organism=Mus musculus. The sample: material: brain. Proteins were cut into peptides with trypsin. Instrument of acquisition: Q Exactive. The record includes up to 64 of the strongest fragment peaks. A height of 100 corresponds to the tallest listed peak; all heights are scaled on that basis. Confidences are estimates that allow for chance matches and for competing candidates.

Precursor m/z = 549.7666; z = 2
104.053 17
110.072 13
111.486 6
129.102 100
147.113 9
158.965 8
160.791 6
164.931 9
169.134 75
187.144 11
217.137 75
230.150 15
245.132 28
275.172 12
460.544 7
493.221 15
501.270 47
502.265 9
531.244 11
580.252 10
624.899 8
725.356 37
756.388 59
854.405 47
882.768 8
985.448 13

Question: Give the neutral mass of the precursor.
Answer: Neutral mass = 2 × (m/z − 1.00728) = 1097.519 Da.

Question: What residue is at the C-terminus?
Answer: That is lysine (K).

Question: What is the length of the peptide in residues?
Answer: Length: 9 residues.

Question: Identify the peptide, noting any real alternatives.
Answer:
  LMESHPEQK (firm, 99%)

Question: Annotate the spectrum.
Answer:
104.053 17 immonium M
110.072 13 immonium H
111.486 6 ?
129.102 100 y1-H2O
147.113 9 y1
158.965 8 ?
160.791 6 ?
164.931 9 ?
169.134 75 ?
187.144 11 ?
217.137 75 a2
230.150 15 ?
245.132 28 b2
275.172 12 y2
460.544 7 ?
493.221 15 y8^2
501.270 47 y4
502.265 9 ?
531.244 11 ?
580.252 10 b5-H2O
624.899 8 ?
725.356 37 y6
756.388 59 ?
854.405 47 y7
882.768 8 ?
985.448 13 y8

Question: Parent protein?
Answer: Spectrin beta chain, erythrocytic (Sptb, P15508), residues 1013 to 1021.

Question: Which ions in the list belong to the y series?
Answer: y1, y2, y4, y6, y7 and y8.